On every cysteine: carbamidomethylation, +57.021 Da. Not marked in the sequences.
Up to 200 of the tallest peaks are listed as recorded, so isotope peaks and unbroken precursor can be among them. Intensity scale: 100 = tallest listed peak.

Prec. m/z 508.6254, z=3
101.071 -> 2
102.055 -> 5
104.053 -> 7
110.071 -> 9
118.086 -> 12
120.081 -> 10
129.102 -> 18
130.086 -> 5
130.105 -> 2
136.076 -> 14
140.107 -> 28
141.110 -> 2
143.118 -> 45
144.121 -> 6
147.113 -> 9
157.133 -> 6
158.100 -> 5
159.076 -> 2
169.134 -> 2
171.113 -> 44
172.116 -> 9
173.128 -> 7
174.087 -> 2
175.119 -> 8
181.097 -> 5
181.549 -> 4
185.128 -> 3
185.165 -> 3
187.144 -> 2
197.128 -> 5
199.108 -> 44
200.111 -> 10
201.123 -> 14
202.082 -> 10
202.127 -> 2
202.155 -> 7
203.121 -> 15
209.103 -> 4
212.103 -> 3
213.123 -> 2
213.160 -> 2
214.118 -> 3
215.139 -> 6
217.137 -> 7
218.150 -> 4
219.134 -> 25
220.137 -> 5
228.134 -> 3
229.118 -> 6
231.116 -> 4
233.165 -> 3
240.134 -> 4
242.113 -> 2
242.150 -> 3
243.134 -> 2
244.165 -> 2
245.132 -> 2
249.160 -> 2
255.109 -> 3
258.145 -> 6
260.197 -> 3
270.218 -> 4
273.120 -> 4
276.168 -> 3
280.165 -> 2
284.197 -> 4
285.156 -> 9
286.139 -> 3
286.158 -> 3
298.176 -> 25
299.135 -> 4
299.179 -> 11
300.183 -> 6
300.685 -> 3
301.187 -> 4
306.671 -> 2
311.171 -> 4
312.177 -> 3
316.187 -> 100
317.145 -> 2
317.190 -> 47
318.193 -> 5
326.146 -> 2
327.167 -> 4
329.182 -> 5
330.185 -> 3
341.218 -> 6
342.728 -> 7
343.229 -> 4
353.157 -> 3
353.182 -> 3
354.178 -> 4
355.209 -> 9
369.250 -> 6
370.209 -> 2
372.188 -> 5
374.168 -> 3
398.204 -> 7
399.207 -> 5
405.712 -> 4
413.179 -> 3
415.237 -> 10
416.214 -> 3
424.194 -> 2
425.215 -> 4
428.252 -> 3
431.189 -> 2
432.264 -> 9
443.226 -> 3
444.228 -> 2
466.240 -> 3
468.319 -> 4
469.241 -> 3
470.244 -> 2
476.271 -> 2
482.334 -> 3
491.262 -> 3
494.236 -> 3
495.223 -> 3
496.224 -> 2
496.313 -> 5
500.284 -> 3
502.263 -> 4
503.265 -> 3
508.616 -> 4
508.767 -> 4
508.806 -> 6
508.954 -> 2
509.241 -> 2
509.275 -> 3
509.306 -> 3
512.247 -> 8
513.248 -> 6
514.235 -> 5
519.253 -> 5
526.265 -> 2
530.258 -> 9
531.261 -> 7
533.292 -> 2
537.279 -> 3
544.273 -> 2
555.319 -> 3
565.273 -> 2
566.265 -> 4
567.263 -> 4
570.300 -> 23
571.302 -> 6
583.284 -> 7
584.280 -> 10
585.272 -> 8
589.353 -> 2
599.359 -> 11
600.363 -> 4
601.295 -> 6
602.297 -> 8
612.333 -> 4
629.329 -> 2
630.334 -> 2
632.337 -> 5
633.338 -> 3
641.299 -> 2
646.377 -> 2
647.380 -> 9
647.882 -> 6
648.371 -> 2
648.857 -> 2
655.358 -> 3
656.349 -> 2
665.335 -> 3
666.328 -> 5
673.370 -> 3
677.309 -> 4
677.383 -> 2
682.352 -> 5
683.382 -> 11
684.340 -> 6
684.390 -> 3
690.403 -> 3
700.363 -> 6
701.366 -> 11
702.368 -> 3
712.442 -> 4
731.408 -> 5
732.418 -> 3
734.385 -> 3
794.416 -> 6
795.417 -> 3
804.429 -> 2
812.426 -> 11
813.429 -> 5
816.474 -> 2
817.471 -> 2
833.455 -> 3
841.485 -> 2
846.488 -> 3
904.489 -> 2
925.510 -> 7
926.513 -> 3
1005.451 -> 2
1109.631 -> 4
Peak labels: 147.113 is y1 +K, 218.150 is y2 +A, 355.209 is y3 +H, 570.300 is y5 +SQ, 683.382 is y6 +I, 812.426 is y7 +E, 925.510 is y8 +I, 1109.631 is y9 +K[+56.0262], 555.319 is y9(2+), 647.380 is y10(2+) +K[+56.0262], 231.116 is b2 +MV, 415.237 is b3 +K[+56.0262], 599.359 is b4 +K[+56.0262], 712.442 is b5 +I, 841.485 is b6 +E, 129.102 is y1-H2O, 130.086 is y1-NH3, 201.123 is y2-NH3, 466.240 is y4-NH3, 794.416 is y7-H2O, 203.121 is a2, 311.171 is ISQ-H2O internal, 329.182 is ISQ internal, 353.157 is SQH internal, 424.194 is SQHA internal, 468.319 is VK[+56.0262]K[+56.0262] internal, 482.334 is K[+56.0262]K[+56.0262]I internal, 101.071 is imm. Q, 102.055 is imm. E, 104.053 is imm. M, 110.071 is imm. H, 130.105 is y1-H2O M+1, 202.127 is y2-NH3 M+1, 571.302 is y5 M+1, 600.363 is b4 M+1, 647.882 is y10(2+) M+1, 684.390 is y6 M+1, 795.417 is y7-H2O M+1, 813.429 is y7 M+1, 926.513 is y8 M+1
Ranked matches:
* MVK[+56.0262]K[+56.0262]IEISQHAK, 90%
Modified residues: propionylation on K3 and propionylation on K4 | Formula: C68H118N18O19S | Calculated mass: 1522.8541 Da | Precursor mass error: +0.2 ppm | Matched intensity: 21% | Bonds covered: 9 of 11 | Protein match: Large ribosomal subunit protein eL43 (RPL37A, P61513) | Position in protein: 25-36 | Species: Homo sapiens

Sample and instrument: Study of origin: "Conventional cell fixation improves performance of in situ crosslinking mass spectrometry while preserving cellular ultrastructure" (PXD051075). Species in the dataset: Escherichia coli and Homo sapiens. The sample: strain: A549; material: cells; treatment: no fixation; dose: 1 mM labeling reagent; time: 30 min labeling; medium: Ham's F-12K with 10% FBS. Proteolysis was carried out with trypsin. Note that the data were acquired on Orbitrap Eclipse with HCD fragmentation.